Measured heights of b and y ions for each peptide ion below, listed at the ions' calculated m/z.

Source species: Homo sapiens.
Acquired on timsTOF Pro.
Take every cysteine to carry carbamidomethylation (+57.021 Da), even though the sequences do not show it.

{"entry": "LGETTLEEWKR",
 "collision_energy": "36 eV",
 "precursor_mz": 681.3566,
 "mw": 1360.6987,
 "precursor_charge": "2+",
 "ions": [[300.155, 56, "b3"], [401.203, 66, "b4"], [489.293, 56, "y3"], [618.336, 23, "y4"], [747.378, 62, "y5"], [860.462, 43, "y6"], [961.510, 64, "y7"], [1059.499, 62, "b9"], [1062.558, 100, "y8"], [1248.622, 38, "y10"]]}

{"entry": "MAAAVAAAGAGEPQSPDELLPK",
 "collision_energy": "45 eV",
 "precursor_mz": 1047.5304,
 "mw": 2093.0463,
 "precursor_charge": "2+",
 "ions": [[274.122, 20, "b3"], [444.228, 52, "b5"], [470.334, 92, "y4"], [1026.547, 100, "y9"], [1380.701, 20, "y13"]]}

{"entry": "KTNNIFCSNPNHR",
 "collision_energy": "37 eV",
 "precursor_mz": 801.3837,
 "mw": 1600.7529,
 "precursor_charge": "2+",
 "ions": [[312.178, 39, "y2"], [426.221, 52, "y3"], [523.274, 80, "y4"], [571.320, 32, "b5"], [637.316, 45, "y5"], [718.388, 87, "b6"], [724.349, 100, "y6"], [884.379, 28, "y7"], [1031.448, 97, "y8"], [1079.494, 38, "b9"], [1144.532, 48, "y9"], [1258.575, 13, "y10"]]}

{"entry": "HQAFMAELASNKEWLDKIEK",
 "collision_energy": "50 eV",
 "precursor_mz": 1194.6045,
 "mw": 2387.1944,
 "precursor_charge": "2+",
 "ions": [[266.125, 100, "b2"], [337.162, 90, "b3"], [389.239, 92, "y3"], [484.230, 68, "b4"], [517.334, 68, "y4"], [615.271, 24, "b5"], [686.308, 98, "b6"], [815.350, 92, "b7"], [1060.567, 20, "y8"]]}

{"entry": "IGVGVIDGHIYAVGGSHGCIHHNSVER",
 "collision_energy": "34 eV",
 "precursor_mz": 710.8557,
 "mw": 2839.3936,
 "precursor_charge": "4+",
 "ions": [[304.162, 64, "y2"], [371.186, 54, "y6^2"], [424.735, 45, "b9^2"], [426.271, 12, "b5"], [490.262, 46, "y4"], [576.272, 100, "y9^2"], [604.305, 85, "y5"], [604.783, 41, "y10^2"], [673.313, 23, "y11^2"], [741.364, 51, "y6"], [773.850, 71, "y14^2"], [823.384, 64, "y15^2"], [940.434, 64, "y17^2"], [996.977, 60, "y18^2"], [1094.017, 44, "y20^2"], [1151.530, 33, "y21^2"]]}